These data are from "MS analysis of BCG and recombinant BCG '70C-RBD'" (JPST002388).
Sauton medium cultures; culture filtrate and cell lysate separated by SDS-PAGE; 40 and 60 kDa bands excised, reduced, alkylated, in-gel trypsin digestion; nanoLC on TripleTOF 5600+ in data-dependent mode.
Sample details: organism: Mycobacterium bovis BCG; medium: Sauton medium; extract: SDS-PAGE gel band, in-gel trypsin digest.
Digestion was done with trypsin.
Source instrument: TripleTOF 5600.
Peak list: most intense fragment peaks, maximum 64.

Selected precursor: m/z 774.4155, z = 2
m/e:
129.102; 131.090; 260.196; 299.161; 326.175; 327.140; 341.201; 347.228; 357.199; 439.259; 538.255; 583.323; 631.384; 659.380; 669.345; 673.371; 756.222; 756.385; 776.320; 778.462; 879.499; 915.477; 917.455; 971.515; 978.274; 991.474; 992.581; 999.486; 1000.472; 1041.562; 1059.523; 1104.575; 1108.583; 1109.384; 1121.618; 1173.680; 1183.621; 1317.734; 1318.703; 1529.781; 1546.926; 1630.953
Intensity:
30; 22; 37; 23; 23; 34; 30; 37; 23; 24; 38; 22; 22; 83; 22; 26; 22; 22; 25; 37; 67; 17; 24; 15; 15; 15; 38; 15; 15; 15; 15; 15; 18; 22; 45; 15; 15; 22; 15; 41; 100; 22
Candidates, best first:
#1 ETPVELTFGQVSKI | high, 99%
Modified residues: none
Calculated mass: 1546.8243 Da
Precursor error: -5.1 ppm
Explained intensity: 39%
Bonds covered: 7 of 13
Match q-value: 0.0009
Peak annotations: y2 at 260.196, y3 at 347.228, b5-H2O at 538.255, y6 at 631.384, y12²⁺ at 659.380, b6 at 669.345, y8 at 879.499, b8 at 917.455, y9 at 992.581, y10-NH3 at 1104.575, y10 at 1121.618, b11-H2O at 1183.621, y12 at 1317.734